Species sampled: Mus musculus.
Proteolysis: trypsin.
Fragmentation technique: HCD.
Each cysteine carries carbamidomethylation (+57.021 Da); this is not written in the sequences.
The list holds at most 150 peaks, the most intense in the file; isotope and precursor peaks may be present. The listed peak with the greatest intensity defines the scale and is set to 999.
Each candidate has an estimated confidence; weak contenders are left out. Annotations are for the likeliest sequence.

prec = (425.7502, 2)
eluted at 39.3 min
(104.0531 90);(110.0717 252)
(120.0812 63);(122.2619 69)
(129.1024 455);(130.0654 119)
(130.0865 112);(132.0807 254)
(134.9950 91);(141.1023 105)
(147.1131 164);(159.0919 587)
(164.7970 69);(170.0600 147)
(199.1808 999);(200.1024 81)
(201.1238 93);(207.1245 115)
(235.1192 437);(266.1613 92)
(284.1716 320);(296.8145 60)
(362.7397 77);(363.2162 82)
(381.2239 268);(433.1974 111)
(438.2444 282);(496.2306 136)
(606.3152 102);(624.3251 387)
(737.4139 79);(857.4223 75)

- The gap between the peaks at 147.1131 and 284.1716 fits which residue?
  They sit 137.0585 apart, and that matches histidine (H) (residue mass 137.0589).

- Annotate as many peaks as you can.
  [(147.1131, "y1"), (284.1716, "y2"), (381.2239, "y3"), (438.2444, "y4"), (624.3251, "y5"), (737.4139, "y6"), (129.1024, "y1-H2O"), (130.0865, "y1-NH3"), (266.1613, "y2-H2O"), (363.2162, "y3-H2O"), (199.1808, "a2"), (207.1245, "internal PH-CO"), (235.1192, "internal PH"), (110.0717, "imm. H"), (159.0919, "imm. W")]

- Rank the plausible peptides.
  LIWGPHK (99%)

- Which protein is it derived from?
  Protein transport protein Sec31A (Sec31a, Q3UPL0), residues 72 to 78.

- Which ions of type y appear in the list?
  y1, y2, y3, y4, y5 and y6.